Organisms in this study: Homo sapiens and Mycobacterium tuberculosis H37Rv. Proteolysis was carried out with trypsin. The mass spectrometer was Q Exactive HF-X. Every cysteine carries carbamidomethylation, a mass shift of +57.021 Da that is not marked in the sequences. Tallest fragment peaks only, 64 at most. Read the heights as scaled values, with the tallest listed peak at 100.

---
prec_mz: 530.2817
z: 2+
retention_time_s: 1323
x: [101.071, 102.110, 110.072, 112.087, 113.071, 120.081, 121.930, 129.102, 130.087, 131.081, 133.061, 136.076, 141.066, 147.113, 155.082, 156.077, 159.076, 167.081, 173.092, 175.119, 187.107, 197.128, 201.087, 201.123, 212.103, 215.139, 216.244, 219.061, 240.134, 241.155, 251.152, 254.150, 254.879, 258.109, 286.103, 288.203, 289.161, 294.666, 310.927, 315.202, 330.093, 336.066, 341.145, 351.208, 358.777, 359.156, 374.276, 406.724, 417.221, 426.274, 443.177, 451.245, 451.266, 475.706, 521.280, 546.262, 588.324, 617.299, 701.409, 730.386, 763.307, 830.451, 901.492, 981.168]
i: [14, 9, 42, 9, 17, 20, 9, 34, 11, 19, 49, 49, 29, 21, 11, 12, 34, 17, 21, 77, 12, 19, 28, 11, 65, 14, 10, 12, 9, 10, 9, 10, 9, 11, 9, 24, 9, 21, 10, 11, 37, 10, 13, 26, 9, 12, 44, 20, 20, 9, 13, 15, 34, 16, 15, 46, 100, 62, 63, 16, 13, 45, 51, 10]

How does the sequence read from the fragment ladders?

Neutral mass 1058.549 Da (precursor m/z 530.2817, 2+).

y series, read from the C-terminus, beginning at water plus a proton (19.018):
y1 175.119: +156.101 = R
y2 288.203: +113.084 = L/I
y3 451.266: +163.063 = Y
y4 588.324: +137.058 = H
y5 701.409: +113.085 = L/I
y6 830.451: +129.042 = E
y7 901.492: +71.041 = A
Whole peptide (MH+) minus the last y ion: 158.06 = maybe A + S, or G + T; order not shown

We read the b series from the N-terminus, starting from a proton (1.007):
b2 159.076: +158.069 = maybe A + S, or G + T; order not shown
b4 359.156: +200.080 = maybe A + E; order not shown

Combined: <158.069>AELHYLR. These steps give only the mass of each gap. Read L as L or I.

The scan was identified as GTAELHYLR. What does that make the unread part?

158.069: GT, 158.069 by calculation
Calculated mass 1058.551 Da; observed 1058.549 Da.

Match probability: 0.99
Assigned peaks: 588.324: y4 | 175.119: y1 | 212.103: b3-H2O | 701.409: y5 | 901.492: y7 | 136.076: imm Y | 830.451: y6 | 110.072: imm H | 451.266: y3 | 159.076: b2 | 141.066: b2-H2O | 201.087: int AE | 351.208: y5++ | 288.203: y2 | 173.092: int TA | 294.666: y4++ | 406.724: y6-H2O++ | 131.081: a2 | 451.245: y7++ | 521.280: prec-H2O++ | 341.145: b4-H2O | 359.156: b4 | 155.082: int TA-H2O | 112.087: imm R-NH3 | 251.152: int LH